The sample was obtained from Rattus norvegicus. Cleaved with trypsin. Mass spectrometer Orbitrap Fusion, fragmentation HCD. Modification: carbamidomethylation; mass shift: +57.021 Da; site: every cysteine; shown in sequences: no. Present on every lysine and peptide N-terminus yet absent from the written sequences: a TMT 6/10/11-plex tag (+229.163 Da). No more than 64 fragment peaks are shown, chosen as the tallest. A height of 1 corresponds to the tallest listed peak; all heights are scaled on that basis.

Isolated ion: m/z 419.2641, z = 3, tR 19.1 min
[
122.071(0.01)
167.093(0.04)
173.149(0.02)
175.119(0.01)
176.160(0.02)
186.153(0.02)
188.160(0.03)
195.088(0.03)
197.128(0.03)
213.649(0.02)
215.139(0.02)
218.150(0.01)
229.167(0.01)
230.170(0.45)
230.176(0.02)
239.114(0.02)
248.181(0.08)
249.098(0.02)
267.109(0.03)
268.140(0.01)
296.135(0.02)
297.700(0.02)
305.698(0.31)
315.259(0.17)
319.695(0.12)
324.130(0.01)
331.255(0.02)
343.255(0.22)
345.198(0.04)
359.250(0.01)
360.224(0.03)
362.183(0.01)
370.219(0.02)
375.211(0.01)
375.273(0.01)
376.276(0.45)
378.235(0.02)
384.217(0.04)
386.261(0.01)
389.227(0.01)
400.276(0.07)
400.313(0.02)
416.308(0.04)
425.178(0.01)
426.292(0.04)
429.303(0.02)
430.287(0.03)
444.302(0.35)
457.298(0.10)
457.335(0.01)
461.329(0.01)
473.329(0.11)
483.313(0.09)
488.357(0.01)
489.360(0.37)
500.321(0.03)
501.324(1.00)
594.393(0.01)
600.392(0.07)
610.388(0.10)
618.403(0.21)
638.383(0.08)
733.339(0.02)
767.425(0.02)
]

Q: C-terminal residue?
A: K = lysine.

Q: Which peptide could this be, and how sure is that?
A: ITGHELK
Probability: 0.99
Alternative assignments: none

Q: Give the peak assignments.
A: 167.093 = internal GH-CO, 195.088 = internal GH, 230.170 = tag ion, 239.114 = internal HE-CO, 249.098 = internal HE-H2O, 267.109 = internal HE, 296.135 = internal TGH, 315.259 = a1, 319.695 = b4 2+, 324.130 = internal GHE, 343.255 = b1, 359.250 = y1-NH3, 375.211 = b5-H2O 2+, 376.276 = y1, 378.235 = y4 2+, 384.217 = b5 2+, 416.308 = a2, 425.178 = internal TGHE, 426.292 = b2-H2O, 444.302 = b2, 473.329 = a3, 483.313 = b3-H2O, 489.360 = y2, 501.324 = b3, 600.392 = y3-H2O, 610.388 = a4, 618.403 = y3, 638.383 = b4, 767.425 = b5

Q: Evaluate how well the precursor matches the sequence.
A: The error is +0.2 ppm relative to the theoretical m/z of 419.2640.